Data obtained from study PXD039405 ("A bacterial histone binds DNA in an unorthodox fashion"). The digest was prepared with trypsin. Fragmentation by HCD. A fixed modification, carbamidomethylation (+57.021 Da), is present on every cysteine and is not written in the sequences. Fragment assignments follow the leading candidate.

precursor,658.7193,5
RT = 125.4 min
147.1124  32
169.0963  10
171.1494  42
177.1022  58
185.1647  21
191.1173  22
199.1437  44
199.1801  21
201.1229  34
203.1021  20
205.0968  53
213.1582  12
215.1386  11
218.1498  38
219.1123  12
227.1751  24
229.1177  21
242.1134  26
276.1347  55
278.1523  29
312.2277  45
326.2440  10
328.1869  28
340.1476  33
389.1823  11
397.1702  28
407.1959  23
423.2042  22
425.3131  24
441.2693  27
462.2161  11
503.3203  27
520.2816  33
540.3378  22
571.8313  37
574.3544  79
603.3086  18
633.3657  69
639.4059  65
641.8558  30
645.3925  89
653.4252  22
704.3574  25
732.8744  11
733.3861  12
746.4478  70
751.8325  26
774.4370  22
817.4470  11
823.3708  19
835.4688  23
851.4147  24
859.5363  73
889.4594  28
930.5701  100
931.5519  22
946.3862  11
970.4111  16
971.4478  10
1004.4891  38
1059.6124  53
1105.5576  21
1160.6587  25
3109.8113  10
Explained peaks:
* 147.1124 = y1
* 218.1498 = y2
* 462.2161 = y4
* 823.3708 = y7
* 946.3862 = y16^2
* 199.1437 = b2
* 312.2277 = b3
* 425.3131 = b4
* 639.4059 = b6
* 201.1229 = y2-NH3
* 171.1494 = a2
Top hit: VVILVDIVSAFNQDQM[Oxidation]GQM[Oxidation]AQFSHHDEAK (probable)
Modifications: oxidation on M16 and oxidation on M19; Calculated monoisotopic mass: 3288.5543 Da; Bond coverage: 9 of 28; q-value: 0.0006; Organism: Bdellovibrio bacteriovorus; Neutral mass: 3288.560 Da
Likely interfering peptide: GFAFVEMSTDDEAATAIAK (3+), giving b2 205.0968, b3 276.1347, b4 423.2042, y5 503.3203, y6 574.3544, y7 645.3925, y8 774.4370, y9 889.4594, y10 1004.4891